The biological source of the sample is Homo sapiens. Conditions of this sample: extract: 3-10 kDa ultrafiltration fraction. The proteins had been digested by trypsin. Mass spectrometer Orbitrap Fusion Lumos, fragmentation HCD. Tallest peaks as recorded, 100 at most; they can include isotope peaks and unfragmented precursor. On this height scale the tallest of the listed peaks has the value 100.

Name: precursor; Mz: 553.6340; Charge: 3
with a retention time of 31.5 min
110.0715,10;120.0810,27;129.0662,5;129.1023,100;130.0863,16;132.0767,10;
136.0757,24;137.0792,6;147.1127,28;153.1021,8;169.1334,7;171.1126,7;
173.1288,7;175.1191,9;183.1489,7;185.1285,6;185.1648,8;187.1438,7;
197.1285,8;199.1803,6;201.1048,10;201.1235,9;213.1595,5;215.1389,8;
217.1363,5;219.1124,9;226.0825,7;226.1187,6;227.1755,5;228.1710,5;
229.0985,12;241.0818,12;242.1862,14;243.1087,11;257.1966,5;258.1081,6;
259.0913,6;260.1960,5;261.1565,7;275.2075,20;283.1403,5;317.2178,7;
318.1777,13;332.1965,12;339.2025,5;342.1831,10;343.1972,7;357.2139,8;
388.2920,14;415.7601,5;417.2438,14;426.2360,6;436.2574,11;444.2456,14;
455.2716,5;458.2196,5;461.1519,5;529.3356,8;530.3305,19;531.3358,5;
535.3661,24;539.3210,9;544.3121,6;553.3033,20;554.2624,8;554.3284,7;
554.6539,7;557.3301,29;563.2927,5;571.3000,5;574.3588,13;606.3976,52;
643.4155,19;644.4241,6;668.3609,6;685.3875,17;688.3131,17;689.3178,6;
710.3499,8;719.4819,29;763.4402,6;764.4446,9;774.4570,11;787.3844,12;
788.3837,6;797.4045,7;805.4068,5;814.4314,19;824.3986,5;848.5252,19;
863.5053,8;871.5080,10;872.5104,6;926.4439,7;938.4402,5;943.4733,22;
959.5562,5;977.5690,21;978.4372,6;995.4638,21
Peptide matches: {"VKDTEDVPMILVGNK isolated at M+1": 0.90}
Modified residues: none
Cleavages seen: 12 of 14
Measured neutral mass: 1657.880 Da (M+1 peak)
Peak annotations: y1-H2O = 129.1023, y1 = 147.1127, prec^3+ = 553.3033, y5 = 530.3305, y6 = 643.4155, b6 = 688.3131, y1-NH3 = 130.0863, y4 = 417.2438, b4 = 444.2456, y3 = 318.1777, b7 = 787.3844, y8^2+ = 436.2574, y7 = 774.4570, y8 = 871.5080, y2 = 261.1565, b3 = 343.1972, y6 isotope = 644.4241, b4-H2O = 426.2360, y8 isotope = 872.5104, b6 isotope = 689.3178, b7 isotope = 788.3837, b2 = 228.1710, y5 isotope = 531.3358